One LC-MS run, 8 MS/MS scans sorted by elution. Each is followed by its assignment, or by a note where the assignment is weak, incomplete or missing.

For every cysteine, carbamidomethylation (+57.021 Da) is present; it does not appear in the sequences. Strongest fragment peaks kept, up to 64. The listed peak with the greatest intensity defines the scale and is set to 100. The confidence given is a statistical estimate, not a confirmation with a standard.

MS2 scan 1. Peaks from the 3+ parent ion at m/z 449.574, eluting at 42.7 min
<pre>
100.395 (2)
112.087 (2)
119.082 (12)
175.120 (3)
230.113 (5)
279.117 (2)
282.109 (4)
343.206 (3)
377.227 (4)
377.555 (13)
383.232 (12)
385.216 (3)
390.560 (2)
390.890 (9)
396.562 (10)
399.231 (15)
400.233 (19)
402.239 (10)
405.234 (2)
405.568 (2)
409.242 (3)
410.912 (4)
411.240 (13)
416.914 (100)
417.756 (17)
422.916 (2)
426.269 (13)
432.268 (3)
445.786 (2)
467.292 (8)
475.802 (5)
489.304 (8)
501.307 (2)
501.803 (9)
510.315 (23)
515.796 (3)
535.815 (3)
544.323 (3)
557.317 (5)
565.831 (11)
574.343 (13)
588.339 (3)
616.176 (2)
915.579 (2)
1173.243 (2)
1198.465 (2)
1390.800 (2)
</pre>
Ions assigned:
y1 +R: 175.120
y3 +PA: 343.206
y7++: 426.269
y8++ +V: 475.802
b2 +TQ: 230.113
y7-NH3++: 417.756
y8-NH3++: 467.292
y9-H3PO4++: 510.315
y10-H3PO4++: 574.343
p-H3PO4+++: 416.914
R-NH3 immonium: 112.087
Proposed sequence: TQS(+79.97)VPVRRPAR (firm, 99%)
Explained intensity: 48% | Backbone bonds with an ion: 5 of 10 | Protein: RAS protein activator like-3 (RASAL3, Q86YV0) | Protein positions: 817-827 | Protein's organism: Homo sapiens | Order not shown by the fragments: T1-Q2, P5-R8, P9-A10

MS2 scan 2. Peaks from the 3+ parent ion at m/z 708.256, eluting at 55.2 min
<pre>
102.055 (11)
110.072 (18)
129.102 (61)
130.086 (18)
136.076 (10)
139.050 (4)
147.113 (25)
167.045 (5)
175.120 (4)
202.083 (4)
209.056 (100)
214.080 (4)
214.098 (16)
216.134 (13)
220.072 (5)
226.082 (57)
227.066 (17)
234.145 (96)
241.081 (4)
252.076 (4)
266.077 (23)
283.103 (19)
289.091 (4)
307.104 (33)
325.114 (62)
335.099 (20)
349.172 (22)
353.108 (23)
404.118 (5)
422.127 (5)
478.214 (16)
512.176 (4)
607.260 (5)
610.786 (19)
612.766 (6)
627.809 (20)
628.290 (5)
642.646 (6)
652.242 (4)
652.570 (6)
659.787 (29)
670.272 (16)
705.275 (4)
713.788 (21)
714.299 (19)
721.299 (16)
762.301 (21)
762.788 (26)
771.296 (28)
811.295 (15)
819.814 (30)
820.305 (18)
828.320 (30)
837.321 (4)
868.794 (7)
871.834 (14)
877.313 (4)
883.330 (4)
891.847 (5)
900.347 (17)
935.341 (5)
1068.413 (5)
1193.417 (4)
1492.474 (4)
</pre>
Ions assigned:
y1 +K: 147.113
y2 +S: 234.145
y3 +D: 349.172
y4 +E: 478.214
y5 +E: 607.260
y6 +N: 721.299
y14++: 877.313
b2 +(-17.03)-QN: 226.082
b3 +G: 283.103
y1-H2O: 129.102
y1-NH3: 130.086
y2-H2O: 216.134
y9-H3PO4: 1068.413
y11-H3PO4++: 670.272
y12-H3PO4++: 713.788
y13-H3PO4++: 771.296
y14-H3PO4++: 828.320
y14-NH3++: 868.794
y15-H3PO4++: 871.834
y16-H3PO4++: 900.347
b2-NH3: 209.056
b3-NH3: 266.077
b4-NH3: 353.108
SN internal: 202.083
E immonium: 102.055
Y immonium: 136.076
Proposed sequence: (-17.03)-QNGSNDSDRYS(+79.97)DNEEDSK (good, 95%)
Explained intensity: 58% | Backbone bonds with an ion: 9 of 17 | Protein: Lamina-associated polypeptide 2, isoforms beta/gamma (TMPO, P42167) | Protein positions: 174-191 | Protein's organism: Homo sapiens | Order not shown by the fragments: Q1-N2, N5-D12

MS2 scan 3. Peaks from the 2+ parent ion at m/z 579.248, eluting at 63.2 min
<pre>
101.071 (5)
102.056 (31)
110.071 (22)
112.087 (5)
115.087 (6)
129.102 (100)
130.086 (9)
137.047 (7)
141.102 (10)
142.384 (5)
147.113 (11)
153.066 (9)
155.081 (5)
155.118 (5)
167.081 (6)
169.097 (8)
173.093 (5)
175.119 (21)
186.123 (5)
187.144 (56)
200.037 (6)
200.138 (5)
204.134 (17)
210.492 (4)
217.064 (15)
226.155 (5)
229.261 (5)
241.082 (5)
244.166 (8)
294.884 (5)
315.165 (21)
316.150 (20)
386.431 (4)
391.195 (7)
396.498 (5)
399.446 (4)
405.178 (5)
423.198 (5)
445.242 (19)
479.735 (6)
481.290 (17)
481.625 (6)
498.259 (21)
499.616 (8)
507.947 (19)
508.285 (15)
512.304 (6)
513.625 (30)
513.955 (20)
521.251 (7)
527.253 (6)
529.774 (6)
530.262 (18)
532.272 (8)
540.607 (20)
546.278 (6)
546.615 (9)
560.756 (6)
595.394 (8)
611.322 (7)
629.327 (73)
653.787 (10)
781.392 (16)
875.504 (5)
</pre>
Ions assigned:
y1 +K: 147.113
y2 +G: 204.134
y5 +GPS: 445.242
y6 +S: 532.272
y7 +P: 629.327
y7++: 315.165
y1-H2O: 129.102
y1-NH3: 130.086
y2-H2O: 186.123
y7-H2O: 611.322
y9-H3PO4++: 423.198
y10-H3PO4++: 479.735
a2: 187.144
p-H3PO4++: 530.262
Proposed sequence: TLS(+79.97)M(+15.99)PSGPSGK (firm, 98%)
Explained intensity: 42% | Backbone bonds with an ion: 5 of 10 | Protein: Guanine nucleotide exchange factor subunit RIC1 (RIC1, Q4ADV7) | Protein positions: 1035-1045 | Protein's organism: Homo sapiens | Order not shown by the fragments: T1-M4, G7-S9

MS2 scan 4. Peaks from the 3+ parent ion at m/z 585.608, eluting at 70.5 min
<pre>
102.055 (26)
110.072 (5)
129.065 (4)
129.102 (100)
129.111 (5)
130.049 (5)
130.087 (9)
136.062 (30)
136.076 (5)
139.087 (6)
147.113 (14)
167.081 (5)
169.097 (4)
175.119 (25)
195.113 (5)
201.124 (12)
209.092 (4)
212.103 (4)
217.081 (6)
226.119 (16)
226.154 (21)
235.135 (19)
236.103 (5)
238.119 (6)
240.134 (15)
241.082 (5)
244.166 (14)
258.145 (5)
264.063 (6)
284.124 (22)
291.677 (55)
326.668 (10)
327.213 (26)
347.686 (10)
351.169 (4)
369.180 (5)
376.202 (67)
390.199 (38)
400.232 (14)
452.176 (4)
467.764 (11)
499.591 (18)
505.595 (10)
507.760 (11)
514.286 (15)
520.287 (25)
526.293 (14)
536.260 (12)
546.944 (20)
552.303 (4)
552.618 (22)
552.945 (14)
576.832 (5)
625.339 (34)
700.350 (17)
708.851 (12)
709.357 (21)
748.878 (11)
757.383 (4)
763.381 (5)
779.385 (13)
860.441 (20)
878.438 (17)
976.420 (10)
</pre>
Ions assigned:
y1 +R: 175.119
y3 +PQ: 400.232
y5 +PQ: 625.339
y8 +PSS(+79.97): 976.420
b4++: 284.124
b6 +IV: 779.385
b6++: 390.199
y6-H3PO4++: 347.686
y8-H3PO4: 878.438
b4-H3PO4++: 235.135
b5-H3PO4++: 291.677
p-H3PO4+++: 552.945
RS(+79.97)IV internal: 536.260
Proposed sequence: SRRS(+79.97)IVPSS(+79.97)PQPQR (tentative, 60%) / S(+79.97)RRSIVPSS(+79.97)PQPQR (speculative, 35%)
Protein: Stromal interaction molecule 2 (STIM2, Q9P246) | Protein positions: 515-528 | Protein's organism: Homo sapiens

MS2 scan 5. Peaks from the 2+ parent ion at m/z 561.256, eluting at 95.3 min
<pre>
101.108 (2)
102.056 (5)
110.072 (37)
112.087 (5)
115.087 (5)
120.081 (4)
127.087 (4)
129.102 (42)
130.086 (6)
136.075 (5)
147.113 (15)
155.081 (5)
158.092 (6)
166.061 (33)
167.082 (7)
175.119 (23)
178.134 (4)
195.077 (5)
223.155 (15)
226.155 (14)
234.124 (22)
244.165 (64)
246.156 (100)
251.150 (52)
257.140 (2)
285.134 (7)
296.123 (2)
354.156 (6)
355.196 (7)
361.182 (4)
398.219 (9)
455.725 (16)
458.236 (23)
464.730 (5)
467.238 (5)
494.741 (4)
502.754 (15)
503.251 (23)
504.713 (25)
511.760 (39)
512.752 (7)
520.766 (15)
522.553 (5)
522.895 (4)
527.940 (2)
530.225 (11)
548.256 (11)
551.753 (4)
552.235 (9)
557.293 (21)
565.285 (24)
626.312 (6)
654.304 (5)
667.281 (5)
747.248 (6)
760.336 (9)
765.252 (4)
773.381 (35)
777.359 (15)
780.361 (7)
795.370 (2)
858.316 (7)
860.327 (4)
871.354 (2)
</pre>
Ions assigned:
y1 +K: 147.113
y2 +P: 244.165
y5 +PSE: 557.293
y7 +FS(+79.97): 871.354
y8++ +H: 504.713
b2 +IH: 251.150
b3 +F: 398.219
y1-H2O: 129.102
y1-NH3: 130.086
y2-H2O: 226.155
y3-H2O: 355.196
y6-H3PO4: 626.312
y7-H3PO4: 773.381
y8-H3PO4++: 455.725
b4-H3PO4: 467.238
b4-H3PO4++: 234.124
b7-H3PO4: 780.361
b7-H2O: 860.327
a2: 223.155
K immonium: 101.108
E immonium: 102.056
H immonium: 110.072
F immonium: 120.081
Proposed sequence: IHFS(+79.97)PSEPK (firm, 98%)
Explained intensity: 46% | Backbone bonds with an ion: 6 of 8 | Protein: Abnormal spindle-like microcephaly-associated protein (ASPM, Q8IZT6) | Protein positions: 602-610 | Protein's organism: Homo sapiens | Order not shown by the fragments: P5-E7

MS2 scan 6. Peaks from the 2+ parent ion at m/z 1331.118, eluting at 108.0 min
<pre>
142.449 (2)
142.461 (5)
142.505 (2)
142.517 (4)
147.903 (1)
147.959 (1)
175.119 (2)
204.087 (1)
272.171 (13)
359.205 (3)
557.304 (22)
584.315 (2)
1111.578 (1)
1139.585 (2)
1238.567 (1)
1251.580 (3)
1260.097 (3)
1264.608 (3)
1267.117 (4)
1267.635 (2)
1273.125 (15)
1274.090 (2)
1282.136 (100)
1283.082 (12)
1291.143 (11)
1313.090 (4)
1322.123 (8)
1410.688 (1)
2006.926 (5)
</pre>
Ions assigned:
y1 +R: 175.119
y2 +P: 272.171
y3 +S: 359.205
y5 +PT: 557.304
b6: 584.315
b12: 1139.585
b15 +PSS: 1410.688
p-H3PO4++: 1282.136
p-H2O++: 1322.123
Proposed sequence: ATASPRPSSGNIPSSPTASGGGS(+79.97)PTSPR (fair, 75%) / ATASPRPSSGNIPSSPTAS(+79.97)GGGSPTSPR (speculative, 5%)
Protein: Bridging integrator 2 (BIN2, Q9UBW5) | Protein positions: 422-449 | Protein's organism: Homo sapiens

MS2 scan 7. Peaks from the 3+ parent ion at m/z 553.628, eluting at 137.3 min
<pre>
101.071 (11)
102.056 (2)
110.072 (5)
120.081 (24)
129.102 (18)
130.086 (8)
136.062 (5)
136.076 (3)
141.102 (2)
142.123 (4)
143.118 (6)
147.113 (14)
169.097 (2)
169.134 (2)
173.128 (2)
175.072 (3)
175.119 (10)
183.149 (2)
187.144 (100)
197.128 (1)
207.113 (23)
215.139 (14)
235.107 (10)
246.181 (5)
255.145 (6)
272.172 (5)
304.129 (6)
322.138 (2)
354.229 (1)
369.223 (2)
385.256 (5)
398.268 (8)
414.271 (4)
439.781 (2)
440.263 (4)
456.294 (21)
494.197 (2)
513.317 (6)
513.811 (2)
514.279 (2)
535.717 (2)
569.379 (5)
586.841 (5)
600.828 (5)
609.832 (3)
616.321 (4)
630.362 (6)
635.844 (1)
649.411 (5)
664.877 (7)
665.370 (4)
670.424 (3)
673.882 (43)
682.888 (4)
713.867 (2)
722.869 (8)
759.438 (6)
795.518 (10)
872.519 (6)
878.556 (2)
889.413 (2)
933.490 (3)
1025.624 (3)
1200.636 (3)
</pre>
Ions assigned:
y1 +K: 147.113
y2 +V: 246.181
y4 +PA: 414.271
y7 +PRK: 795.518
y7++: 398.268
y10++ +FFT(+79.97): 635.844
y12++ +SS: 722.869
b2 +TL: 215.139
y1-H2O: 129.102
y1-NH3: 130.086
y8-H3PO4: 878.556
y8-H3PO4++: 439.781
y9-H3PO4: 1025.624
y9-H3PO4++: 513.317
y11-H3PO4++: 630.362
y12-H3PO4++: 673.882
y12-H2O++: 713.867
b2-H2O: 197.128
a2: 187.144
PA-CO internal: 141.102
PA internal: 169.097
SS internal: 175.072
SF-CO internal: 207.113
SF internal: 235.107
SSF-H2O internal: 304.129
SSF internal: 322.138
PRKPAV internal: 649.411
F immonium: 120.081
Proposed sequence: TLSSFFT(+79.97)PRKPAVK (firm, 99%)
Explained intensity: 67% | Backbone bonds with an ion: 6 of 13 | Protein: DNA ligase 1 (LIG1, P18858) | Protein positions: 227-240 | Protein's organism: Homo sapiens | Order not shown by the fragments: T1-L2, F5-T7, P8-K10, P11-A12

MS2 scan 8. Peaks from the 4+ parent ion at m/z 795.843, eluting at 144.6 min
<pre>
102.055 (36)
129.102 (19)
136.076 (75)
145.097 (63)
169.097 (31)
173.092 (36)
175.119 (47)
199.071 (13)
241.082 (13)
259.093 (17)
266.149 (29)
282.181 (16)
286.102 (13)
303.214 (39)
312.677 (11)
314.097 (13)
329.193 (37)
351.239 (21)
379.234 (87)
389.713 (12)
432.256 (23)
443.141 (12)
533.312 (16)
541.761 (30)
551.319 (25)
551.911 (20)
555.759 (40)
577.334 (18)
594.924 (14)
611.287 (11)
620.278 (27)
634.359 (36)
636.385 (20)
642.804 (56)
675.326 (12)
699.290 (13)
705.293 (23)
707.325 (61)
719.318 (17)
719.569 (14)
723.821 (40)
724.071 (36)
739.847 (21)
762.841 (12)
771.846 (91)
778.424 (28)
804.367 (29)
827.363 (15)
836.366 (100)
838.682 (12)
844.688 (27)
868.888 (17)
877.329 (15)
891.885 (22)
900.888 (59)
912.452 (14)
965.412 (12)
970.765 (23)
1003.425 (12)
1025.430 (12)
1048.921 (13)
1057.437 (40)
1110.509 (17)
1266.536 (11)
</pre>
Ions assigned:
y1 +R: 175.119
y2 +K: 303.214
y3 +E: 432.256
y10++: 642.804
y11++ +E: 707.325
y12++ +E: 771.846
y13++ +E: 836.366
y14++ +E: 900.888
y15++ +E: 965.412
y25+++: 1003.425
b2 +TA: 173.092
b6: 551.319
y11-CH4SO++: 675.326
y12-CH4SO++: 739.847
y12-H2O++: 762.841
y13-CH4SO++: 804.367
y13-H2O++: 827.363
y14-CH4SO++: 868.888
y14-H2O++: 891.885
y17-H3PO4++: 1057.437
y21-H3PO4++: 1266.536
b6-H2O: 533.312
a2: 145.097
AP internal: 169.097
EE-H2O internal: 241.082
EE internal: 259.093
APP internal: 266.149
PAL internal: 282.181
PPAL internal: 379.234
PPALPT internal: 577.334
E immonium: 102.055
Y immonium: 136.076
Proposed sequence: TAPPALPTGYDS(+79.97)EEEEESRPM(+15.99)SYDEKR (good, 90%)
Explained intensity: 64% | Backbone bonds with an ion: 11 of 26 | Protein: Bromodomain-containing protein 2 (BRD2, P25440) | Protein positions: 622-648 | Protein's organism: Homo sapiens | Order not shown by the fragments: T1-A2, P3-L6, P7-S12, S18-D24

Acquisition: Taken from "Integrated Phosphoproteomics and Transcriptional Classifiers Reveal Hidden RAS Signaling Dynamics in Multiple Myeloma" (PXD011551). Biological source: Homo sapiens. Sample details: health: multiple myeloma; strain: MM.1S; extract: phosphopeptide enrichment (Fe3+-IMAC). Protein digestion was performed with trypsin. Data were collected with HCD fragmentation on Q Exactive Plus.